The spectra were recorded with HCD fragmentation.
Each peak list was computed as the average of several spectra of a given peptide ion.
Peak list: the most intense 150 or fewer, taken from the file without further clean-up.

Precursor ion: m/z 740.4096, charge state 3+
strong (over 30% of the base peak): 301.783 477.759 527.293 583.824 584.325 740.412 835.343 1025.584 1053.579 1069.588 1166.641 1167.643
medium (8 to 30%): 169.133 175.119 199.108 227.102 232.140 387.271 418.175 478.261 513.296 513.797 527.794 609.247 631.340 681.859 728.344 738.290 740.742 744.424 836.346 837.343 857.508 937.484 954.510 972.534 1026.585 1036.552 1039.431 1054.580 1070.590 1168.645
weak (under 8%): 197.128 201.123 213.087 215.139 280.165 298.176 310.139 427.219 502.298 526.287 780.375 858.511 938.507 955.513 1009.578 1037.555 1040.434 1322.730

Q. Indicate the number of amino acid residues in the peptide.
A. 20 residues in total.

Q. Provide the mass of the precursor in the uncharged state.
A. Neutral mass = 3 × (m/z − 1.00728) = 2218.207 Da.

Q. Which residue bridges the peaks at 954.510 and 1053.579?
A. A gap of 99.069 fits valine (V), residue mass 99.068.

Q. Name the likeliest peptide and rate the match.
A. RRAEAEALGVPPDLIEDVLR (0.99)

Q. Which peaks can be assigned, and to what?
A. 175.119 y1; 387.271 y3; 502.298 y4; 631.340 y5; 744.424 y6; 857.508 y7; 972.534 y8; 1069.588 y9; 1166.641 y10; 583.824 y10++; 1322.730 y12; 954.510 b9; 477.759 b9++; 1053.579 b10; 527.293 b10++; 681.859 b13++; 526.287 y9-H2O++; 937.484 b9-NH3; 1036.552 b10-NH3; 1025.584 a10; 740.412 prec+++; 169.133 internal VP-CO; 197.128 internal VP; 213.087 internal PD; 310.139 internal PPD; 478.261 b9++ M+1; 527.794 b10++ M+1; 584.325 y10++ M+1; 740.742 prec+++ M+1; 858.511 y7 M+1; 955.513 b9 M+1; 1026.585 a10 M+1; 1037.555 b10-NH3 M+1; 1054.580 b10 M+1; 1070.590 y9 M+1; 1167.643 y10 M+1; 1168.645 y10 M+2

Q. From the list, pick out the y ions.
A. y1, y3, y4, y5, y6, y7, y8, y9, y10 and y12.

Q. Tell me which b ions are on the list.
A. b9, b10 and b13.

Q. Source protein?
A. T-protein (tyrA, P07023), residues 57 to 76.